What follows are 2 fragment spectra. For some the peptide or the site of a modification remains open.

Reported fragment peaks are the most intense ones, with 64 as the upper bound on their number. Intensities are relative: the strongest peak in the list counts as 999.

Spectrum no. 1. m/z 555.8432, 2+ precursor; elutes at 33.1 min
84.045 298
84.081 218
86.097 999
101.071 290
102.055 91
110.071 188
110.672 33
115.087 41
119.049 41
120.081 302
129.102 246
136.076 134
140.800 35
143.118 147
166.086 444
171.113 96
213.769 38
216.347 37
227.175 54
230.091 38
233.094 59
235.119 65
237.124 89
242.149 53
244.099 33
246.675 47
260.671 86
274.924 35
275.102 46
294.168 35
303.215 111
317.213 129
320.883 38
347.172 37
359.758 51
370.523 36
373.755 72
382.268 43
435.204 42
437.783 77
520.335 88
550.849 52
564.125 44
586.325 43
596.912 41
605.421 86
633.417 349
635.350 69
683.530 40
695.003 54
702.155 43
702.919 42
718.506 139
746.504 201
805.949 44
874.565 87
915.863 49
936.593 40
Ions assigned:
84.045	immonium Q-NH3
86.097	immonium L/I
101.071	immonium Q
110.071	immonium H
120.081	immonium F
166.086	y1
227.175	int. LL
237.124	y2
242.149	int. IQ
260.671	b4++
294.168	b2
317.213	b5++
347.172	y3-H2O
373.755	b6++
437.783	b7++
520.335	b4
605.421	a5
633.417	b5
718.506	a6
746.504	b6
874.565	b7
Potential peptides:
  HRLLLIQAF (prob. 0.99)
Molecular formula: C53H87N15O11
Error: +0.8 ppm
Cleavages seen: 6 of 8
Residues whose order the peaks leave open: H1-R2

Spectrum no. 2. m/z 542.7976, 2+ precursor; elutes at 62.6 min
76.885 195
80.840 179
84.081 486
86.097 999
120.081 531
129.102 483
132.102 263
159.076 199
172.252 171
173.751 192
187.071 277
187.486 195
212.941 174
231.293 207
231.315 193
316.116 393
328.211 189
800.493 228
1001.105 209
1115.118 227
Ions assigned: none
Potential peptides: not identified

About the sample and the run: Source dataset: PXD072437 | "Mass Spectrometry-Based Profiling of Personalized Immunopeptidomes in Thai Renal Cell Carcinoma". The sample comes from Homo sapiens. Tissue pulverised and lysed; HLA class I complexes immunopurified with W6/32 antibody on Protein G; peptides eluted in 10% acetic acid; offline RP-HPLC into 11 pooled fractions; nano LC-MS/MS on Q Exactive, label-free. Conditions of this sample: material: kidney tumour tissue; clinical group: renal cell carcinoma; extract: HLA class I immunopeptides (W6/32 immunoprecipitation); fraction: 8. Protease: none. The instrument in this experiment was Q Exactive HF.